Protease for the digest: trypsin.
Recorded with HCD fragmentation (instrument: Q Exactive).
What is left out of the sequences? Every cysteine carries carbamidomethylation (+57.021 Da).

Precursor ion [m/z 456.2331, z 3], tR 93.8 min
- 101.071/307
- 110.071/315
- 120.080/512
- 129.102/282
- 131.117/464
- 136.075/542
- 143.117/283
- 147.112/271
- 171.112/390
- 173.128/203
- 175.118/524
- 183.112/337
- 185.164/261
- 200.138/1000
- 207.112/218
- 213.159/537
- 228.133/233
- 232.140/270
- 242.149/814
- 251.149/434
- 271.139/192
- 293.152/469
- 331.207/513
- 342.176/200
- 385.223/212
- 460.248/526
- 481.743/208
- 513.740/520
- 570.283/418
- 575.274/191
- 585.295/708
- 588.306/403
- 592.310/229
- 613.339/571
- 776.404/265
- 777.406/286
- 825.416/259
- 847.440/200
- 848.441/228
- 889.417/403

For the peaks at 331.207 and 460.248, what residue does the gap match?
The distance between the peaks is 129.041, which fits the residue mass of glutamate (E), 129.043.

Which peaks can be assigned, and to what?
imm Q 101.071, imm H 110.071, y(1) 175.118, a(2) 200.138, b(2) 228.133, y(2) 232.140, y(3) 331.207, y(4) 460.248, y(9)-CH4SO 2+ 481.743, y(9) 2+ 513.740, y(10) 2+ 570.283, y(5) 588.306, y(8)-CH4SO 825.416, y(8) 889.417

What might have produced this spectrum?
1. NLLHGPM(ox)QEVGR - 99%

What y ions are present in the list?
y1, y2, y3, y4, y5, y8, y9 and y10.

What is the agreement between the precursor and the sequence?
Calculated m/z 456.2347 implies an error of -3.5 ppm.

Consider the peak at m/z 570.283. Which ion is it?
The peak at m/z 570.283 is y(10) 2+: the last 10 residues (LHGPMQEVGR), charge 2+.